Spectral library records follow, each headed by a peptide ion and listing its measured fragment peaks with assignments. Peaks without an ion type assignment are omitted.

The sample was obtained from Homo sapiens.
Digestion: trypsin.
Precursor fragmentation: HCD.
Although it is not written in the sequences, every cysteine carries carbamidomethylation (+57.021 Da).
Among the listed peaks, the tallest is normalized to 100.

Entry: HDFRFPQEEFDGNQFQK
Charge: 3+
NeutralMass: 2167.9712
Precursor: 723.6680
data:
  120.082: 69  # imm. F
  129.103: 15  # y1-H2O
  130.088: 26  # y1-NH3
  147.114: 71  # y1
  258.148: 20  # y2-NH3
  275.174: 39  # y2
  355.165: 96  # int(PQE)
  422.243: 44  # y3
  484.207: 52  # int(PQEE)
  492.235: 16  # y8^2+
  550.303: 19  # y4
  721.369: 83  # y6
  725.326: 22  # y12-NH3^2+
  733.836: 76  # y12^2+
  746.307: 10  # int(PQEEFD)
  819.372: 9  # y7-NH3
  836.396: 89  # y7
  874.377: 8  # b14^2+
  983.469: 100  # y8
  1112.506: 47  # y9
  1241.556: 42  # y10
Match confidence: 99%

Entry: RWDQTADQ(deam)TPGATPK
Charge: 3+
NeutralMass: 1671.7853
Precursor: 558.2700
data:
  129.102: 8  # y1-H2O
  147.113: 5  # y1
  244.166: 36  # y2
  245.077: 12  # int(DQ(deam))
  285.666: 36  # y6^2+
  327.167: 9  # int(TPGA)
  335.159: 20  # b5-H2O^2+
  335.653: 7  # b5-NH3^2+
  345.212: 5  # y3
  458.215: 28  # b3
  473.272: 10  # y5
  552.318: 10  # y6-H2O
  570.325: 100  # y6
  586.276: 42  # b4
  669.309: 42  # b5-H2O
  670.303: 7  # b5-NH3
  671.372: 22  # y7
  687.318: 26  # b5
  758.355: 23  # b6
  782.410: 10  # y8-H2O
  873.376: 36  # b7
  915.440: 9  # y9
  986.487: 8  # y10
  1002.428: 28  # b8
  1103.472: 8  # b9
Match confidence: 99%

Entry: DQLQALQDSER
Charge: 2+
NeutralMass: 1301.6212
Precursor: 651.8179
data:
  175.119: 4  # y1
  216.098: 4  # a2
  226.082: 4  # b2-H2O
  227.066: 10  # b2-NH3
  242.150: 9  # int(QL)
  244.093: 100  # b2
  304.163: 2  # y2
  339.168: 2  # b3-H2O
  357.178: 27  # b3
  391.194: 7  # y3
  468.205: 2  # b4-NH3
  473.735: 3  # y8^2+
  485.235: 12  # b4
  506.222: 15  # y4
  530.275: 18  # y9^2+
  539.247: 7  # b5-NH3
  556.273: 19  # b5
  634.279: 32  # y5
  642.810: 7  # parent-H2O^2+
  669.361: 7  # b6
  747.364: 37  # y6
  818.400: 73  # y7
  929.432: 12  # y8-NH3
  946.460: 56  # y8
  1059.545: 31  # y9
Match confidence: 99%

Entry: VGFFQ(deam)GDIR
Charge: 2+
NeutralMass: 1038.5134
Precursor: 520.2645
data:
  120.081: 59  # imm. F
  129.102: 21  # a2
  157.097: 11  # b2
  158.092: 3  # y1-NH3
  175.119: 24  # y1
  177.102: 9  # int(GF-CO)
  205.097: 3  # int(GF)
  249.124: 6  # int(FQ(deam)-CO)
  267.149: 20  # int(FF-CO)
  271.177: 4  # y2-NH3
  277.118: 7  # int(FQ(deam))
  286.139: 2  # int(GDI)
  286.155: 2  # b3-H2O
  288.203: 100  # y2
  295.143: 4  # int(FF)
  302.097: 3  # int(Q(deam)GD)
  304.165: 9  # b3
  352.165: 4  # int(GFF)
  368.684: 3  # y6^2+
  403.229: 3  # y3
  443.223: 2  # y4-NH3
  449.166: 5  # int(FQ(deam)GD)
  460.251: 26  # y4
  571.285: 7  # y5-H2O
  572.267: 2  # y5-NH3
  589.294: 50  # y5
  719.336: 3  # y6-NH3
  736.362: 70  # y6
  866.406: 2  # y7-NH3
  883.431: 18  # y7
  940.452: 76  # y8
Match confidence: 99%

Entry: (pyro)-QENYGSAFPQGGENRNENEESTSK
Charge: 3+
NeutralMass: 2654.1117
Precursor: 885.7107
data:
  101.071: 2  # imm. Q
  120.081: 2  # imm. F
  129.103: 4  # y1-H2O
  136.076: 18  # imm. Y
  147.113: 2  # y1
  226.119: 6  # int(PQ)
  234.145: 5  # y2
  241.082: 8  # b2
  327.130: 2  # a3
  335.193: 4  # y3
  337.115: 2  # b3-H2O
  355.125: 52  # b3
  422.224: 8  # y4
  490.193: 32  # a4
  500.178: 2  # b4-H2O
  518.189: 40  # b4
  551.267: 4  # y5
  558.183: 4  # b5-NH3
  575.211: 41  # b5
  644.232: 21  # b6-H2O
  645.212: 2  # b6-NH3
  662.243: 6  # b6
  715.269: 28  # b7-H2O
  733.281: 6  # b7
  747.327: 2  # y13^2+
  775.839: 11  # y14^2+
  879.388: 5  # y16-H2O^2+
  879.886: 7  # y16-NH3^2+
  888.395: 100  # y16^2+
  961.928: 31  # y17^2+
  997.448: 16  # y18^2+
  1031.957: 4  # y19-H2O^2+
  1040.964: 14  # y19^2+
  1060.466: 4  # y20-H2O^2+
  1069.473: 34  # y20^2+
Match confidence: 99%